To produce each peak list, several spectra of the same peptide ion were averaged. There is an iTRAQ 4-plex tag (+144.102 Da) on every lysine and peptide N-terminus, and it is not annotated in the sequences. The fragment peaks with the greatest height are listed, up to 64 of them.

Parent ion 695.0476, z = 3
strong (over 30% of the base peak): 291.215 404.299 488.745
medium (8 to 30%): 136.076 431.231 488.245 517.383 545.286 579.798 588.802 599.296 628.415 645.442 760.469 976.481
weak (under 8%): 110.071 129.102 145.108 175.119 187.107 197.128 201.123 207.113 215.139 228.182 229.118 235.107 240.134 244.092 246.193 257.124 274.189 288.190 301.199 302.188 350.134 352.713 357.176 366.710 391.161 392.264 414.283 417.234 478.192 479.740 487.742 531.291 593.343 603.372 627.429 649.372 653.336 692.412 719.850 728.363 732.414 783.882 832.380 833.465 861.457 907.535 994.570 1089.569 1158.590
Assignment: KGEEEDISFDQILK
Confidence in the match: 0.99
Runners-up: none found
Mods: only the fixed ones
Formula: C84[13C]9H151N20[15N]3O30
Theoretical neutral mass: 2082.1210 Da
Bonds covered: 11 of 13
Order not fixed by the main ion series: K1-E3
Peak identities: 488.745: b6++ | 404.299: y2 | 291.215: y1 | 579.798: b8-H2O++ | 976.481: b6 | 517.383: y3 | 628.415: y4-NH3 | 588.802: b8++ | 431.231: b5++ | 760.469: y5 | 545.286: b7++ | 645.442: y4 | 145.108: cleaved tag | 366.710: b4++ | 719.850: b10++ | 994.570: y7 | 479.740: b6-H2O++ | 207.113: internal SF-CO | 302.188: b3++ | 244.092: internal DQ | 907.535: y6 | 274.189: y1-NH3 | 235.107: internal SF | 783.882: b11++ | 861.457: b5 | 603.372: b3 | 201.123: internal IS | 229.118: internal DI | 478.192: internal SFDQ | 732.414: b4 | 357.176: internal DQI | 1089.569: b7 | 653.336: b9-H2O++ | 391.161: internal FDQ | 627.429: y4-H2O | 833.465: a5 | 350.134: internal SFD | 1158.590: b8-H2O

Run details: Sample: Plasmodium falciparum. Dissociation method: HCD.